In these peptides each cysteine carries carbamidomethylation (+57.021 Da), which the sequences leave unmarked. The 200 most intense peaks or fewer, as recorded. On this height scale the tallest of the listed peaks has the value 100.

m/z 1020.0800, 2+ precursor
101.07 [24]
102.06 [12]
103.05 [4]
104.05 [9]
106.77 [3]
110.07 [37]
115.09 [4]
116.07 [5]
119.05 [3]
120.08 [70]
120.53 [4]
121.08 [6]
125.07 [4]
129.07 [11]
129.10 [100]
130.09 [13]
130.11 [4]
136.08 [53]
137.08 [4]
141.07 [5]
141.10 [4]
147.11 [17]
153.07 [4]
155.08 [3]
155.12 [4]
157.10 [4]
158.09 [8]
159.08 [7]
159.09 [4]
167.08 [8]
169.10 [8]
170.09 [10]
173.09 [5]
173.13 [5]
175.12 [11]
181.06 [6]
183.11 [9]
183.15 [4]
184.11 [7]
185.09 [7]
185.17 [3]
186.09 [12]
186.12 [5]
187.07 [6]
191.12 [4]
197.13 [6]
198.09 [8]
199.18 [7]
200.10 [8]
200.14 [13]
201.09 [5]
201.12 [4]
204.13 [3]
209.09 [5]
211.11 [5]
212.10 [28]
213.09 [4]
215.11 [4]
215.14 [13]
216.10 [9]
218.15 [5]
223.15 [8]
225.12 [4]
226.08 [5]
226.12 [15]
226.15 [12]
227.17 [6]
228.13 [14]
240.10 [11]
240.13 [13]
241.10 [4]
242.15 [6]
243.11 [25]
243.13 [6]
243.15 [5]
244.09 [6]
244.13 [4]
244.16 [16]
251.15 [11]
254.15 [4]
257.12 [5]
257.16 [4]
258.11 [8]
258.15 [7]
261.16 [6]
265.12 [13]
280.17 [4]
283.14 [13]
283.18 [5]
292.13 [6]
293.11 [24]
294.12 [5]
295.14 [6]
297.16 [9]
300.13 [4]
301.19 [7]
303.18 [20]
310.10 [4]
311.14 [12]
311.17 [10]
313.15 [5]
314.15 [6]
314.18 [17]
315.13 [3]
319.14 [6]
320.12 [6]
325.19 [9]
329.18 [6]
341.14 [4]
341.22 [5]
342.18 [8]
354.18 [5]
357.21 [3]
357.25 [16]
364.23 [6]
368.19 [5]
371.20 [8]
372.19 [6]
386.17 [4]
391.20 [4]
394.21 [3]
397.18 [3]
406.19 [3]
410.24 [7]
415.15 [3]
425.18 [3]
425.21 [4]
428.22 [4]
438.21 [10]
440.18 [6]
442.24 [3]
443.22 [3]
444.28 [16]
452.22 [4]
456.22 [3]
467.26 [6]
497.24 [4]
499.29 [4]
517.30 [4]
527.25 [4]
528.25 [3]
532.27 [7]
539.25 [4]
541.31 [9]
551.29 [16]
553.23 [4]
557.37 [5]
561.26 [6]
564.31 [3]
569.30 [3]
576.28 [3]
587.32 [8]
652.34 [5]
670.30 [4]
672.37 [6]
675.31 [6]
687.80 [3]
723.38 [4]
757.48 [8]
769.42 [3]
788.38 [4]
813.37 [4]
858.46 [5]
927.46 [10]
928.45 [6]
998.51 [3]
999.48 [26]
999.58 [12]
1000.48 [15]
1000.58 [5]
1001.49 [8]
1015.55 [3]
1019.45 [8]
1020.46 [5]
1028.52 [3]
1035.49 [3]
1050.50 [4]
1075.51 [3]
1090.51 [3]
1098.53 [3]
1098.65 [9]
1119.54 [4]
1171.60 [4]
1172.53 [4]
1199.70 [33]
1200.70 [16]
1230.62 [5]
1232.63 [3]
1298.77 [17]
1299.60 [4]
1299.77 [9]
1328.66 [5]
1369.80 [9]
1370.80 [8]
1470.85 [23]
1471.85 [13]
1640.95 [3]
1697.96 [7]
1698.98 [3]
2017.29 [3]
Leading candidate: GGAGVGGITAVTVNQSLLSPLK
Chance of being right: 98%
Molecular formula: C89H155N25O29; Monoisotopic mass: 2038.1423 Da; Error: +1.6 ppm; Bonds covered: 16 of 21; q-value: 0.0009; Source protein: Keratin, type II cytoskeletal 8 (Krt8, P11679); Precursor neutral mass: 2038.145 Da; Peptide ends: one end was not made by the enzyme; Residues whose order the peaks leave open: G1-A3, N14-Q15, S16-L17, P20-L21
Assigned peaks:
y1-H2O+	129.10
y11+	1199.70
b4+	243.11
imm. Q	101.07
y14+	1470.85
a5+	314.18
y1+	147.11
y12+	1298.77
y4+	444.28
y3+	357.25
y11+ iso1	1200.70
b8-H2O+	551.29
AGV internal	228.13
y14+ iso1	1471.85
y1-NH3+	130.09
y9+	999.58
b3+	186.09
b7-H2O+	438.21
QSL-H2O internal	311.17
a8+	541.31
y13+	1369.80
y12+ iso1	1299.77
y10+	1098.65
y13+ iso1	1370.80
a3+	158.09
b5+	342.18
y7+	757.48
y17+	1697.96
QSL internal	329.18
y9+ iso1	1000.58
y5+	557.37
b9-H2O+	652.34
a7+	428.22
y1-H2O+ iso1	130.11
a4+	215.11
b10-H2O+	723.38
y16+	1640.95
y17+ iso1	1698.98
TVNQ internal	443.22
b8+	569.30
b7+	456.22

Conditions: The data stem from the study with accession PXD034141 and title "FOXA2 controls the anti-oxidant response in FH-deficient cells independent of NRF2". Organism: Mus musculus. Sample conditions: strain: Fh1-/- clone 1 cell line; material: cells; genotype: Fh1 knockout; time: 48 hours culture; extract: RIME immunoprecipitation, on-bead tryptic digest. Protein digestion was performed with trypsin. MS/MS on Q Exactive HF, fragmentation by HCD.